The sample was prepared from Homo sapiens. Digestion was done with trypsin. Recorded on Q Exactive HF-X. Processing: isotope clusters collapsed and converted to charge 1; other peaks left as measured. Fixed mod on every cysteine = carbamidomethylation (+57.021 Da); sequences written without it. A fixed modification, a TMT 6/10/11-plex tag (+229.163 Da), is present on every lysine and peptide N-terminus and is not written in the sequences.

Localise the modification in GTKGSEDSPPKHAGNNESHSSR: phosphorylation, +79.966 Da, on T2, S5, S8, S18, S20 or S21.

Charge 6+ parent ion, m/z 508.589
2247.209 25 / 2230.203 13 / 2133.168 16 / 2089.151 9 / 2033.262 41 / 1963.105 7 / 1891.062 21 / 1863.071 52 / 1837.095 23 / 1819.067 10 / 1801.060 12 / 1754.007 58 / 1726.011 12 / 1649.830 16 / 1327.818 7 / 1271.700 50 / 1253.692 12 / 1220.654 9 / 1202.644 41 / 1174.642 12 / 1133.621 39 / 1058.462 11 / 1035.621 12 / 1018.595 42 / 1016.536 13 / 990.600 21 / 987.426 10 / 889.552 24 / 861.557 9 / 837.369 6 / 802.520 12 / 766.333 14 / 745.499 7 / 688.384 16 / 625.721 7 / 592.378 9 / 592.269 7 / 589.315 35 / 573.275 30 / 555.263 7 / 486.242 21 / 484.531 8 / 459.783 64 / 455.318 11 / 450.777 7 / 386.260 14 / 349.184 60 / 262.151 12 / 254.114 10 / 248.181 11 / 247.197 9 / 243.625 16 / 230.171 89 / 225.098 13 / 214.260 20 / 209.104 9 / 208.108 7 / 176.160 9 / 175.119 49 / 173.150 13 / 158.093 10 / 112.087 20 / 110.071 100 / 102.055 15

The modification is assigned to S8: GTKGSEDS[Phospho]PPKHAGNNESHSSR. A fit to b5 at 889.552, b6 at 1018.595 and b7 at 1133.621 is obtained with S8 and not with S5. On the basis of b5 at 889.552, b6 at 1018.595 and b7 at 1133.621, the site that fits is S8, not T2. S8 fits y5 at 573.275, y10 at 1058.462 and y13 at 1649.830; the alternative, S18, fails to.

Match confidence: 99%
Assigned peaks:
  102.055 Imm-E
  110.071 Imm-H
  112.087 Imm-R-NH3
  158.093 y1-NH3
  175.119 y1
  209.104 internal HA
  225.098 internal SH
  230.171 intact tag
  243.625 y4++
  262.151 y2
  349.184 y3
  455.318 internal PK
  486.242 y4
  555.263 y5-H2O
  573.275 y5
  592.378 internal PKH
  745.499 b3
  802.520 b4
  861.557 a5
  889.552 b5
  987.426 y9
  990.600 a6
  1018.595 b6
  1058.462 y10
  1133.621 b7
  1202.644 b8-H3PO4
  1649.830 y13
  1754.007 b11-H3PO4
  1891.062 b12-H3PO4
  2133.168 b15-H3PO4
  2247.209 b16-H3PO4